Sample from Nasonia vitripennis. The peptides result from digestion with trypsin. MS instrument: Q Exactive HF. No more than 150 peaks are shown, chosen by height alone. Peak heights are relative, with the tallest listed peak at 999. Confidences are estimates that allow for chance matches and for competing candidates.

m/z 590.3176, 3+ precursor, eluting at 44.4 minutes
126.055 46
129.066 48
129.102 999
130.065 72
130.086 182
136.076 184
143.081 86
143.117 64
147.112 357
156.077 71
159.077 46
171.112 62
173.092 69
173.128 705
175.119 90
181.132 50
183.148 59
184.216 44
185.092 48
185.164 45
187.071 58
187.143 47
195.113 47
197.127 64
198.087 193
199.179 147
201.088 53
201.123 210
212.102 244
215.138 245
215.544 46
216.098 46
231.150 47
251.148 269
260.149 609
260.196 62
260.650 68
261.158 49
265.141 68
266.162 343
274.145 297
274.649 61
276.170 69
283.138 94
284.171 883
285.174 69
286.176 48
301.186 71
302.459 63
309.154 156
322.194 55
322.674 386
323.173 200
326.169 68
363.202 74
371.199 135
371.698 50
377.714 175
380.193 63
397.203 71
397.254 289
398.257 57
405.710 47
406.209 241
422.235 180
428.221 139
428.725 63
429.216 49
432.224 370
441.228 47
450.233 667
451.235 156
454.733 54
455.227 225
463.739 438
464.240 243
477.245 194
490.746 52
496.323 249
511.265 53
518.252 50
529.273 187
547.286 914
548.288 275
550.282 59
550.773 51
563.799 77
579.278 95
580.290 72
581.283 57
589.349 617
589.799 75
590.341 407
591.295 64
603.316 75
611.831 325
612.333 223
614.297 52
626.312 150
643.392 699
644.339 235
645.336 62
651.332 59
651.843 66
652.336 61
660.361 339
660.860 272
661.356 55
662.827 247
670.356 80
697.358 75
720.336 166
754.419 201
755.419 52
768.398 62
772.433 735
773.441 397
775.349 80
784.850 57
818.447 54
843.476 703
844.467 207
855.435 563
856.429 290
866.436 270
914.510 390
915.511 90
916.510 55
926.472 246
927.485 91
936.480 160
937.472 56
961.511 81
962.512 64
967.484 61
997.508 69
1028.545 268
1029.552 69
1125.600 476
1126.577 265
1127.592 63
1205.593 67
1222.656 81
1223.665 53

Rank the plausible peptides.
KFSSPPPNAAEFVIHK
How sure: near certain, 99%

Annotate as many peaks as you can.
| m/z | ion |
|---|---|
| 147.112 | y1 |
| 284.171 | y2 |
| 397.254 | y3 |
| 496.323 | y4 |
| 643.392 | y5 |
| 772.433 | y6 |
| 843.476 | y7 |
| 422.235 | y7^2+ |
| 914.510 | y8 |
| 1028.545 | y9 |
| 1125.600 | y10 |
| 1222.656 | y11 |
| 611.831 | y11^2+ |
| 660.361 | y12^2+ |
| 276.170 | b2 |
| 363.202 | b3 |
| 450.233 | b4 |
| 547.286 | b5 |
| 274.145 | b5^2+ |
| 644.339 | b6 |
| 322.674 | b6^2+ |
| 371.199 | b7^2+ |
| 855.435 | b8 |
| 428.221 | b8^2+ |
| 926.472 | b9 |
| 463.739 | b9^2+ |
| 997.508 | b10 |
| 129.102 | y1-H2O |
| 130.086 | y1-NH3 |
| 266.162 | y2-H2O |
| 754.419 | y6-H2O |
| 377.714 | y6-H2O^2+ |
| 603.316 | y11-NH3^2+ |
| 651.843 | y12-NH3^2+ |
| 432.224 | b4-H2O |
| 529.273 | b5-H2O |
| 265.141 | b5-H2O^2+ |
| 454.733 | b9-H2O^2+ |
| 455.227 | b9-NH3^2+ |
| 490.746 | b10-NH3^2+ |
| 143.081 | int. AA |
| 173.092 | int. AE-CO |
| 185.092 | int. SP |
| 195.113 | int. PP |
| 201.088 | int. AE |
| 212.102 | int. PN |
| 251.148 | int. IH |
| 283.138 | int. PNA |
| 309.154 | int. PPN |
| 380.193 | int. PPNA |
| 406.209 | int. PPPN |
| 477.245 | int. PPPNA |
| 274.649 | b5^2+ iso1 |
| 285.174 | y2 iso1 |
| 323.173 | b6^2+ iso1 |
| 371.698 | b7^2+ iso1 |
| 398.257 | y3 iso1 |
| 428.725 | b8^2+ iso1 |
| 451.235 | b4 iso1 |
| 464.240 | b9^2+ iso1 |
| 548.288 | b5 iso1 |
| 612.333 | y11^2+ iso1 |
| 660.860 | y12^2+ iso1 |
| 661.356 | y12^2+ iso2 |
| 755.419 | y6-H2O iso1 |
| 773.441 | y6 iso1 |
| 915.511 | y8 iso1 |
| 916.510 | y8 iso2 |
| 1029.552 | y9 iso1 |
| 1223.665 | y11 iso1 |

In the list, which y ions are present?
y1, y2, y3, y4, y5, y6, y7, y8, y9, y10, y11 and y12.

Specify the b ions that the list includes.
b2, b3, b4, b5, b6, b7, b8, b9 and b10.

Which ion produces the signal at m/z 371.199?
At m/z 371.199: b7^2+, corresponding to the first 7 residues (KFSSPPP), charge 2+.

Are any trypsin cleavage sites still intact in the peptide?
1, located after K1.